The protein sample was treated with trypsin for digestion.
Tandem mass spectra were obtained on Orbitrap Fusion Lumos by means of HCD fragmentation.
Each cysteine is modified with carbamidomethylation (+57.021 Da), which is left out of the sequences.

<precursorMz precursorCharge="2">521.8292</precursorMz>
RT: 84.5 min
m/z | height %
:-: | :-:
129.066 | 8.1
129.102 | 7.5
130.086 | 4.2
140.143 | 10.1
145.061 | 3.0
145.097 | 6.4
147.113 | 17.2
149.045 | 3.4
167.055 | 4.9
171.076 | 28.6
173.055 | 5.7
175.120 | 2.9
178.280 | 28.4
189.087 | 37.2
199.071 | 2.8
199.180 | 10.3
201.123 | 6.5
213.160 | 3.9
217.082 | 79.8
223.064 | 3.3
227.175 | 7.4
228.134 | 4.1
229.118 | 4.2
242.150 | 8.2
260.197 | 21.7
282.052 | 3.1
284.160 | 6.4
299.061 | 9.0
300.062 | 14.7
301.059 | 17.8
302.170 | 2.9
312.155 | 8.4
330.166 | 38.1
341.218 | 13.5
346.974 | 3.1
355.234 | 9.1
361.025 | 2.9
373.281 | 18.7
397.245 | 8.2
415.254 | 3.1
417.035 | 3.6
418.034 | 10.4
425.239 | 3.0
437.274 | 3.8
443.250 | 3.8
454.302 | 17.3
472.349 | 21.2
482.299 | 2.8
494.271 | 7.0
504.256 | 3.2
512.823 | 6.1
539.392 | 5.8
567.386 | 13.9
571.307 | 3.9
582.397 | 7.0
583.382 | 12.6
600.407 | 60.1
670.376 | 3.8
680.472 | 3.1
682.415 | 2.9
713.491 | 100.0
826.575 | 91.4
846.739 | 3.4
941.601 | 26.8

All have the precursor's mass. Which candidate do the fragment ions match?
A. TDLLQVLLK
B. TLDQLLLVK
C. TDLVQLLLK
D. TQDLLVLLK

A: TDLLQVLLK.

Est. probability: 0.99
Peak assignments:
713.491  y6
826.575  y7
217.082  b2
600.407  y5
330.166  b3
189.087  a2
941.601  y8
260.197  y2
472.349  y4
373.281  y3
454.302  int(LLQV)
147.113  y1
341.218  int(LQV)
583.382  y5-NH3
199.180  int(LL-CO)
355.234  int(LLQ)
312.155  b3-H2O
242.150  int(LQ)
129.102  y1-H2O
227.175  int(LL)
201.123  int(DL-CO)
512.823  precursor-H2O++
229.118  int(DL)
130.086  y1-NH3
228.134  int(QV)
571.307  b5
213.160  int(VL)
443.250  b4
670.376  b6
415.254  a4
425.239  b4-H2O
302.170  a3
199.071  b2-H2O